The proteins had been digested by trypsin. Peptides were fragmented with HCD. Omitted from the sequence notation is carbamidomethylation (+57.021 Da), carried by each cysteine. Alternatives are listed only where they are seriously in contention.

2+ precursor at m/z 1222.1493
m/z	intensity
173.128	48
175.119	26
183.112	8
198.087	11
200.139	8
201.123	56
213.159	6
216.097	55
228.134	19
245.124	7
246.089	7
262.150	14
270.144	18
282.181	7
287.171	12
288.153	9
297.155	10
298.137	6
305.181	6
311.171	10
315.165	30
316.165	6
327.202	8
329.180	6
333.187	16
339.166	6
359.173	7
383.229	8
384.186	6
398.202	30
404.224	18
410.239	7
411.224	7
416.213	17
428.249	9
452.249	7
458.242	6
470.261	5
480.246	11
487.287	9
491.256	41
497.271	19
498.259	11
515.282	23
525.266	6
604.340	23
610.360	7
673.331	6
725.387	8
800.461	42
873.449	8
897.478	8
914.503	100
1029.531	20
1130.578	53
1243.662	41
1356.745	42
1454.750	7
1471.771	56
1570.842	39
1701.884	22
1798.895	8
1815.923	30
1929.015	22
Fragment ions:
a2 173.128
y1 175.119
b2-18 183.112
SQ-18 internal 198.087
QV-28 internal 200.139
b2 201.123
VL internal 213.159
SQ internal 216.097
QV internal 228.134
y2-17 245.124
NM internal 246.089
y2 262.150
b3-18 270.144
b3 288.153
SQV-18 internal 297.155
NPV internal 311.171
SQV internal 315.165
y3-17 316.165
VLN internal 327.202
LSQ internal 329.180
y3 333.187
LNM internal 359.173
b4-18 398.202
y4 404.224
b4 416.213
LSQV internal 428.249
VLNM internal 458.242
a5 487.287
y5 491.256
b5-18 497.271
b5-17 498.259
b5 515.282
y6 604.340
b6-18 610.360
b7-17 725.387
y8 800.461
b8 873.449
y9-17 897.478
y9 914.503
y10 1029.531
y11 1130.578
y12 1243.662
y13 1356.745
y14-17 1454.750
y14 1471.771
y15 1570.842
y16 1701.884
y17-17 1798.895
y17 1815.923
y18 1929.015
Candidate: SLSQVLNMVDLLTDNPVLSAASR
Confidence in the match: 0.99
Modifications: none
Chemical formula: C104H179N29O36S
Mass error: +2.1 ppm
Explained intensity: 92%
Precursor neutral mass: 2442.284 Da
Order taken from the database: S1-L2, P16-V17